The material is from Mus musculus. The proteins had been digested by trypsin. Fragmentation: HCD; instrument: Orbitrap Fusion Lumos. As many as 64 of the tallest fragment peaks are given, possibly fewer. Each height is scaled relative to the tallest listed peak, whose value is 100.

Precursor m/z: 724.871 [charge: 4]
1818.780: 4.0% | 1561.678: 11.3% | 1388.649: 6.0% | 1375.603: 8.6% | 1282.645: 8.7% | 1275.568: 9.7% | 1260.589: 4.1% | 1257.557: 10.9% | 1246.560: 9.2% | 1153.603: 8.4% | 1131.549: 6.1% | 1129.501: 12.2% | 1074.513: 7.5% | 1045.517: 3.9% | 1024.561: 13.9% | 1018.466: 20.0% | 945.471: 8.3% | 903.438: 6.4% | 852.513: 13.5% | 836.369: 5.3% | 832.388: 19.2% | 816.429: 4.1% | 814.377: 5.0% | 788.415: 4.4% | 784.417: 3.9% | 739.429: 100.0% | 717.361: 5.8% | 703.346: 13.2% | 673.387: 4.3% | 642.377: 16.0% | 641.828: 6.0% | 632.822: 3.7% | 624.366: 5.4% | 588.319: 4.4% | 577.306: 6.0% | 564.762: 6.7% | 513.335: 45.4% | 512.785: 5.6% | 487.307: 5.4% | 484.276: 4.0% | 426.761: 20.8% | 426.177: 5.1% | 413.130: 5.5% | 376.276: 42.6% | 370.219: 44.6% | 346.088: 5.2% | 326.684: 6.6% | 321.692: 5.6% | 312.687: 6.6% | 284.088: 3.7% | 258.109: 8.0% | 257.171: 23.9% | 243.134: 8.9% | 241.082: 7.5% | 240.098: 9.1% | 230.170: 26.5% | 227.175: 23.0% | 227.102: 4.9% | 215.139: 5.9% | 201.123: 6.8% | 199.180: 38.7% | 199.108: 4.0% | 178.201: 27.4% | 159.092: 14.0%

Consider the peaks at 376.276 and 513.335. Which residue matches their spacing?
A difference of 137.059 is observed; it matches histidine (H), residue mass 137.059.

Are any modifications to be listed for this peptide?
Yes, the following: a TMT 6/10/11-plex tag on K7 and a TMT 6/10/11-plex tag on K20.

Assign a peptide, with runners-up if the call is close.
{"LLEQWEK(tmt)DDDIEEGDLPEHK(tmt)": "99%"}

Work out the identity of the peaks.
Imm-W (159.092) | internal-PE-CO (199.108) | a2 (199.180) | internal-LE-CO (215.139) | internal-PE (227.102) | b2 (227.175) | intact tag (230.170) | internal-EQ-H2O (240.098) | internal-LE (243.134) | y2(2+) (257.171) | internal-EQ (258.109) | y3-H2O(2+) (312.687) | y3(2+) (321.692) | internal-DDD (346.088) | y4(2+) (370.219) | y1 (376.276) | y5(2+) (426.761) | b4 (484.276) | internal-EK(tmt) (487.307) | y7(2+) (512.785) | y2 (513.335) | y8(2+) (577.306) | internal-K(tmt)DD (588.319) | y3-H2O (624.366) | y9-H2O(2+) (632.822) | y9(2+) (641.828) | y3 (642.377) | internal-WEK(tmt) (673.387) | internal-K(tmt)DDD (703.346) | internal-EK(tmt)DD (717.361) | y4 (739.429) | internal-WEK(tmt)D (788.415) | y5 (852.513) | y7 (1024.561) | y8 (1153.603) | y9 (1282.645)